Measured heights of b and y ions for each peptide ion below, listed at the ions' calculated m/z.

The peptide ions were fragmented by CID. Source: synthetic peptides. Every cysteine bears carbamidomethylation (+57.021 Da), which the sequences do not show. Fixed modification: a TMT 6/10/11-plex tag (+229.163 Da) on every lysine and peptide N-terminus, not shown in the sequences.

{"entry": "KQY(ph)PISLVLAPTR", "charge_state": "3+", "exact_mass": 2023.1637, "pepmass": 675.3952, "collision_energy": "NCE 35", "mz_values": [1309.692, 1168.653, 1066.662, 969.609, 958.516, 925.533, 856.525, 826.483, 790.964, 769.493, 734.422, 719.379, 715.487, 684.888, 656.409, 655.349, 628.346, 587.428, 584.830, 557.341, 533.835, 528.288, 479.762, 444.257, 428.766, 373.219, 358.247, 294.218, 276.167], "intensity_values": [4.0, 1.0, 38.0, 4.0, 6.0, 18.0, 50.0, 40.0, 66.0, 25.0, 100.0, 3.0, 3.0, 23.0, 41.0, 8.0, 18.0, 14.0, 44.0, 48.0, 2.0, 9.0, 71.0, 31.0, 1.0, 18.0, 34.0, 16.0, 1.0], "annotation": ["y11", "b5", "y10", "y9", "b3", "b12²⁺", "y8", "b10²⁺", "b9²⁺", "y7", "b8²⁺", "y12²⁺", "b2", "b7²⁺", "y6", "y11²⁺", "b6²⁺", "b1", "b5²⁺", "y5", "y10²⁺", "b4²⁺", "b3²⁺", "y4", "y8²⁺", "y3", "b2²⁺", "b1²⁺", "y2"]}

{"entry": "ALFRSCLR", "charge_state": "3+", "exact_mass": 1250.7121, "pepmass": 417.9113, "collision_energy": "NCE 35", "mz_values": [561.360, 539.307, 535.266, 482.765, 476.263, 448.234, 419.721, 402.750, 359.234, 346.187, 301.207, 288.203, 268.136, 175.119], "intensity_values": [45.9, 83.8, 100.0, 78.4, 16.2, 27.0, 2.7, 16.2, 64.8, 5.4, 81.1, 24.3, 8.1, 35.1], "annotation": ["b3", "b7²⁺", "y4", "b6²⁺", "y7²⁺", "y3", "y6²⁺", "b5²⁺", "b4²⁺", "y5²⁺", "b1", "y2", "y4²⁺", "y1"]}

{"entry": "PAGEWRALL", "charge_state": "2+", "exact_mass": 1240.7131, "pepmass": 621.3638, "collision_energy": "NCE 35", "mz_values": [915.505, 844.468, 787.446, 770.403, 658.404, 584.324, 555.817, 499.274, 472.324, 463.756, 458.256, 455.282, 398.260, 327.223, 245.186], "intensity_values": [7.0, 12.0, 5.0, 8.0, 90.0, 100.0, 30.0, 22.0, 3.0, 42.0, 2.0, 10.0, 9.0, 1.0, 1.0], "annotation": ["y8", "y7", "y6", "b5", "y5", "b4", "b8²⁺", "b7²⁺", "y4", "b6²⁺", "y8²⁺", "b3", "b2", "b1", "y2"]}

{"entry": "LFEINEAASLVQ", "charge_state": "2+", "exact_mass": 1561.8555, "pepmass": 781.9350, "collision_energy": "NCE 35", "mz_values": [1416.794, 1317.725, 1204.641, 1117.609, 1046.572, 975.535, 732.449, 588.335, 446.261, 246.145], "intensity_values": [44.4, 100.0, 33.3, 66.6, 22.2, 22.2, 22.2, 11.1, 22.2, 22.2], "annotation": ["b11", "b10", "b9", "b8", "b7", "b6", "b4", "y6", "y4", "y2"]}

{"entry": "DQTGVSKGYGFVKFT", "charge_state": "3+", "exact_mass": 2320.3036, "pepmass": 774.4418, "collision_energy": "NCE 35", "mz_values": [1697.926, 1591.925, 1394.768, 1174.683, 1147.635, 1090.613, 989.064, 927.550, 925.035, 874.511, 870.529, 849.467, 846.000, 817.425, 799.933, 796.466, 752.950, 730.393, 726.398, 723.460, 697.888, 631.325, 624.392, 616.356, 587.845, 574.303, 473.256, 362.234, 345.197], "intensity_values": [3.8, 7.7, 3.8, 3.8, 42.3, 19.2, 100.0, 61.6, 50.0, 57.7, 19.2, 57.7, 15.4, 15.4, 69.3, 50.0, 15.4, 42.3, 65.4, 38.5, 73.1, 23.1, 42.3, 46.2, 34.6, 38.5, 19.2, 3.8, 46.2], "annotation": ["b12", "y10", "b9", "b7", "y8", "y7", "y14²⁺", "y6", "y13²⁺", "y12²⁺", "y5", "b12²⁺", "y11²⁺", "b6", "b11²⁺", "y10²⁺", "y9²⁺", "b5", "b10²⁺", "y4", "b9²⁺", "b4", "y3", "b8²⁺", "b7²⁺", "b3", "b2", "y4²⁺", "b1"]}

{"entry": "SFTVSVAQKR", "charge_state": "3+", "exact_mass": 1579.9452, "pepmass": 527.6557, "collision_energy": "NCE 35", "mz_values": [1049.583, 1016.641, 921.524, 917.573, 850.487, 830.541, 751.419, 731.473, 703.924, 664.387, 660.435, 632.882, 565.318, 559.348, 532.377, 508.824, 464.271, 459.290, 415.774, 366.240, 330.721, 317.202, 266.692, 175.119], "intensity_values": [2.7, 1.3, 8.0, 5.3, 8.0, 2.7, 30.7, 8.0, 100.0, 22.7, 5.3, 42.7, 20.0, 12.0, 1.3, 12.0, 10.7, 12.0, 5.3, 8.0, 4.0, 10.7, 2.7, 16.0], "annotation": ["b8", "y7", "b7", "y6", "b6", "y5", "b5", "y4", "b9²⁺", "b4", "y3", "y9²⁺", "b3", "y8²⁺", "y2", "y7²⁺", "b2", "y6²⁺", "y5²⁺", "y4²⁺", "y3²⁺", "b1", "y2²⁺", "y1"]}

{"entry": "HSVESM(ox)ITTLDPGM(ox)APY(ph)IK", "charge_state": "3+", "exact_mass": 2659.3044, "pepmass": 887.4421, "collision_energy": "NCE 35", "mz_values": [1831.877, 1556.783, 1530.748, 1459.730, 1429.700, 1344.703, 1316.616, 1231.619, 1201.589, 1147.549, 1143.025, 1130.571, 1104.536, 1104.033, 1086.483, 1054.498, 1047.515, 1029.524, 989.977, 964.968, 946.461, 916.440, 900.479, 880.923, 872.943, 829.442, 816.401, 807.406, 778.895, 769.404, 765.877, 732.389, 730.369, 715.354, 682.372, 672.855, 658.812, 616.313, 601.298, 565.789, 553.330, 552.772, 524.261, 515.265, 489.360, 458.723, 454.261, 450.743, 415.225, 385.206, 376.276, 367.229, 341.690], "intensity_values": [2.0, 2.0, 1.0, 42.0, 3.0, 15.0, 9.0, 11.0, 23.0, 5.0, 11.0, 7.0, 10.0, 4.0, 12.0, 4.0, 4.0, 13.0, 8.0, 4.0, 4.0, 59.0, 26.0, 2.0, 15.0, 94.0, 16.0, 19.0, 13.0, 9.0, 9.0, 14.0, 43.0, 10.0, 6.0, 7.0, 19.0, 11.0, 100.0, 3.0, 4.0, 4.0, 3.0, 21.0, 12.0, 6.0, 3.0, 5.0, 15.0, 1.0, 27.0, 5.0, 2.0], "annotation": ["b15", "b12", "y11", "b11", "y10", "b10", "y9", "b9", "y8", "y18²⁺", "b18²⁺", "b8", "y7", "y17²⁺", "b17²⁺", "y16²⁺", "y6", "b7", "y15²⁺", "b16²⁺", "y14²⁺", "b6", "y5", "b14²⁺", "y13²⁺", "y4", "y12²⁺", "b13²⁺", "b12²⁺", "b5", "y11²⁺", "y3", "b11²⁺", "y10²⁺", "b4", "b10²⁺", "y9²⁺", "b9²⁺", "y8²⁺", "b8²⁺", "b3", "y7²⁺", "y6²⁺", "b7²⁺", "y2", "b6²⁺", "b2", "y5²⁺", "y4²⁺", "b5²⁺", "y1", "b1", "b4²⁺"]}